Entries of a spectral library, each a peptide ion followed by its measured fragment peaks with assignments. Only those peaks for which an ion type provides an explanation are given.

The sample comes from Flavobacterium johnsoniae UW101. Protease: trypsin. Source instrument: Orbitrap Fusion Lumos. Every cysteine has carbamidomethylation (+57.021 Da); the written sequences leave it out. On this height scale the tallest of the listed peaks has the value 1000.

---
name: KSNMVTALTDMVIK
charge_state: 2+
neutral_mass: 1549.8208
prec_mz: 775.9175
x: [130.086,147.112,198.123,202.082,216.134,217.082,218.096,242.186,246.090,260.197,313.151,333.123,345.158,346.143,348.122,359.265,423.232,432.191,443.207,444.191,447.191,461.216,490.306,522.264,531.269,532.291,543.260,560.284,605.333,661.333,706.380,714.353,732.366,766.910,767.408,819.464,827.441,845.453,890.501,928.492,946.501,991.549,1043.516,1061.529,1090.616,1174.559,1192.569,1221.657,1273.624,1274.615,1291.637,1335.695,1404.721,1405.721,1422.735]
rel: [243,523,72,128,96,66,67,122,81,582,188,154,84,59,63,173,56,64,61,105,100,117,331,91,67,212,119,351,103,114,204,150,455,60,104,225,72,285,259,67,76,1000,83,867,504,94,524,179,71,77,372,184,66,99,308]
annotation: ["y1-NH3","y1","b2-H2O","int. SN","b2","int. TD","int. NM-CO","y2-H2O","int. NM","y2","b3-NH3","int. SNM","int. NMV","int. DMV","int. TDM","y3","b8^2","int. SNMV","b4-H2O","b4-NH3","int. TDMV","b4","y4","b10-H2O^2","b10^2","a5","b5-NH3","b5","y5","b6","y6","b7-H2O","b7","precursor-H2O^2","precursor-NH3^2","y7","b8-H2O","b8","y8","b9-H2O","b9","y9","b10-H2O","b10","y10","b11-H2O","b11","y11","b12-H2O","b12-NH3","b12","y12","b13","b13 M+1","y13"]
Conf.: 99%